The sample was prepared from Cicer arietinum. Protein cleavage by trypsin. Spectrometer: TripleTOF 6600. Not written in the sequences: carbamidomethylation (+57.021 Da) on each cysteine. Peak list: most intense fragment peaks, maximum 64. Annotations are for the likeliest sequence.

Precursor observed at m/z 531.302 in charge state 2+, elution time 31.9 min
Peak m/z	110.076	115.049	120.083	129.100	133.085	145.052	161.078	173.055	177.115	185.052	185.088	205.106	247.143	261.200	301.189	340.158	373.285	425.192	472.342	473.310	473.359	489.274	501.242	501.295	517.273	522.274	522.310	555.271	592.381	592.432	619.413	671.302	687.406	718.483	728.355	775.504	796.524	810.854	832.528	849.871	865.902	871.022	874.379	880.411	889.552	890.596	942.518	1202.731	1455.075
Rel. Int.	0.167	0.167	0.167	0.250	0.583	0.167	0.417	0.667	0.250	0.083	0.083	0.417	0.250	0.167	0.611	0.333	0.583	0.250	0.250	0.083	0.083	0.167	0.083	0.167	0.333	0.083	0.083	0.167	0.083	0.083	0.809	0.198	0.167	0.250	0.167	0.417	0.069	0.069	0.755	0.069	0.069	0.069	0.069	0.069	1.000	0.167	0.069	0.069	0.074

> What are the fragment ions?
373.285 = y3; 472.342 = y4; 619.413 = y5; 718.483 = y6; 775.504 = y7; 832.528 = y8; 889.552 = y9; 173.055 = b2; 671.302 = b8-18; 115.049 = internal GG; 247.143 = internal VF; 473.310 = internal FVLI; 120.083 = imm F

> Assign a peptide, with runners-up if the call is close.
GDGGGVFVLIK [99%]

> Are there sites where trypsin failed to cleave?
Missed cleavages: none.